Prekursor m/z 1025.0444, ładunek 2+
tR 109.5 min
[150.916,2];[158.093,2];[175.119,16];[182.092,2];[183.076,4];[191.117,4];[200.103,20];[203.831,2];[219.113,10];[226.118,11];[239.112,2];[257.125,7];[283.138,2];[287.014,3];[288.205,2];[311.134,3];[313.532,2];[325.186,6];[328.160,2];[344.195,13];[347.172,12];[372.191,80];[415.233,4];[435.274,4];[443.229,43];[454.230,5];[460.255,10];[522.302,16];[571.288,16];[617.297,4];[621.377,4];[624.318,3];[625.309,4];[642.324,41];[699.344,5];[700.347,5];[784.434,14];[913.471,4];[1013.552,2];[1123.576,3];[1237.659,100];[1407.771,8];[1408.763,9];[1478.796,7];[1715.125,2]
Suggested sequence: (pyro)-QLFAQAGLPQVEYVSFIR
Reliability: very high
Error: +0.6 ppm
Explained intensity: 94%
Cleavages seen: 13 of 17
Interpreted peaks:
y1-NH3	158.093
y1	175.119
internal FA-CO	191.117
internal AQ	200.103
internal FA	219.113
internal PQ	226.118
internal QAG	257.125
y2	288.205
internal PQV	325.186
internal AQAG	328.160
a3	344.195
internal FAQ	347.172
b3	372.191
a4	415.233
y3	435.274
b4	443.229
internal PQVE	454.230
internal LFAQ	460.255
y4	522.302
b5	571.288
internal PQVEY	617.297
y5	621.377
b6-H2O	624.318
b6	642.324
b7	699.344
y6	784.434
y7	913.471
y9-NH3	1123.576
y10	1237.659
y12	1407.771
y12 isotope	1408.763
y13	1478.796

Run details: Sample from Priestia megaterium NBRC 15308 = ATCC 14581. Experimental condition: strain: NBRC 15308 (ATCC 14581). The proteins were cleaved with trypsin. The instrument in this experiment was Q Exactive.